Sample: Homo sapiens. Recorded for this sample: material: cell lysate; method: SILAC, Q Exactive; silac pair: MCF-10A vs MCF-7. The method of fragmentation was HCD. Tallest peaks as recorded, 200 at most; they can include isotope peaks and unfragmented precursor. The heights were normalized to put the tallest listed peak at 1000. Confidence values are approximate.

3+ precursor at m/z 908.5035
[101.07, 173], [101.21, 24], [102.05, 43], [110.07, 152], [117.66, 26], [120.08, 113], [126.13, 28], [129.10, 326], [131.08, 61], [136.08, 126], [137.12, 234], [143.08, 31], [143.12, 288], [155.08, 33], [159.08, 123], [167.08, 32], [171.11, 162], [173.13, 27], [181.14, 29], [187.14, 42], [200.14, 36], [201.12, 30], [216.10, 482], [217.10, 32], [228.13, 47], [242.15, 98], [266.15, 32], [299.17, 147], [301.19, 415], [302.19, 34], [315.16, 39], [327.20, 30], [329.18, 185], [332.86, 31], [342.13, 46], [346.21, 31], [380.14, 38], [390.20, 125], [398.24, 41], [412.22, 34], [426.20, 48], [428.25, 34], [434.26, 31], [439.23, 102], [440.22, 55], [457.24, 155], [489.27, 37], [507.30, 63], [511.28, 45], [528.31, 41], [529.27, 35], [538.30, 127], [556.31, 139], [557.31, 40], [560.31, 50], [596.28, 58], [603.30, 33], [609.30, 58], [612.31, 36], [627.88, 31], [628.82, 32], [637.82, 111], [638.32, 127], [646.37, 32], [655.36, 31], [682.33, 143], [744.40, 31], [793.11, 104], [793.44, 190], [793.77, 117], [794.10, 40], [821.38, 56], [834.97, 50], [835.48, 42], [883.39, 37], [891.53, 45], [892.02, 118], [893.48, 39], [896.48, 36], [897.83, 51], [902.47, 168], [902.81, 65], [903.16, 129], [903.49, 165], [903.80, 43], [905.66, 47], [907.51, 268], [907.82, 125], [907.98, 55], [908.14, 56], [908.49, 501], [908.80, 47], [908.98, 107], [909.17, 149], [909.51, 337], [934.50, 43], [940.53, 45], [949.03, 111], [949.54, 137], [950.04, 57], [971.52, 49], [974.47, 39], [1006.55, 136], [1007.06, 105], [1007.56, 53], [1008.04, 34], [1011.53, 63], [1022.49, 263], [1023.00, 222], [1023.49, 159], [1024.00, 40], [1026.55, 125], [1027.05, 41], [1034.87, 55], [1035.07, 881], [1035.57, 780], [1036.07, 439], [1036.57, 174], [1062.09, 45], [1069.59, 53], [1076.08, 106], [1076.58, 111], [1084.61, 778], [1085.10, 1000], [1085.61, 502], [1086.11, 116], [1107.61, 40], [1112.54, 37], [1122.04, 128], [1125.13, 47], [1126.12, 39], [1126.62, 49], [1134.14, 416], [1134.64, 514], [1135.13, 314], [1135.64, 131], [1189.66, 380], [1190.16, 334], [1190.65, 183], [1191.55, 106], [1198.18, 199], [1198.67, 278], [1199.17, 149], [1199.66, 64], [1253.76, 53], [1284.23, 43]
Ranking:
1. SAGIQVVGDDLTVTNPKRIAKAVNEK | 99%
Mods: none
Molecular formula: C117H203N35O39
Explained intensity: 62%
Bonds covered: 13 of 25
Protein match: Alpha-enolase (ENO1, P06733)
Location: 310-335
Measured neutral mass: 2722.489 Da
Explained peaks: 101.07 [imm(Q)] | 102.05 [imm(E)] | 129.10 [y1-H2O] | 131.08 [a2] | 143.12 [internal-GI-CO] | 159.08 [b2] | 171.11 [internal-GI] | 173.13 [internal-TV-CO] | 200.14 [internal-AK] | 201.12 [internal-TV] | 216.10 [b3] | 217.10 [b3 isotope] | 228.13 [internal-QV] | 242.15 [internal-IQ] | 299.17 [internal-GIQ] | 301.19 [a4] | 315.16 [internal-VTN] | 327.20 [internal-QVV] | 329.18 [b4] | 390.20 [y3] | 398.24 [internal-GIQV] | 412.22 [internal-VTNP] | 428.25 [y8-NH3^2+] | 439.23 [b5-H2O] | 440.22 [b5-NH3] | 457.24 [b5] | 489.27 [y4] | 528.31 [a6] | 538.30 [b6-H2O] | 556.31 [b6] | 557.31 [b6 isotope] | 560.31 [y5] | 655.36 [b7] | 891.53 [y16^2+] | 940.53 [y17-NH3^2+] | 949.03 [y17^2+] | 949.54 [y17^2+ isotope] | 950.04 [y17^2+ 2nd isotope] | 1006.55 [y18^2+] | 1026.55 [y19-NH3^2+] | 1027.05 [y19-NH3^2+ isotope] | 1035.07 [y19^2+] | 1035.57 [y19^2+ isotope] | 1036.07 [y19^2+ 2nd isotope] | 1036.57 [y19^2+ 3rd isotope] | 1076.08 [y20-NH3^2+] | 1076.58 [y20-NH3^2+ isotope] | 1084.61 [y20^2+] | 1085.10 [y20^2+ isotope] | 1085.61 [y20^2+ 2nd isotope] | 1086.11 [y20^2+ 3rd isotope] | 1125.13 [y21-H2O^2+] | 1134.14 [y21^2+] | 1134.64 [y21^2+ isotope] | 1135.13 [y21^2+ 2nd isotope] | 1135.64 [y21^2+ 3rd isotope] | 1189.66 [y22-NH3^2+] | 1190.16 [y22-NH3^2+ isotope] | 1190.65 [y22-NH3^2+ 2nd isotope] | 1198.18 [y22^2+] | 1253.76 [y11]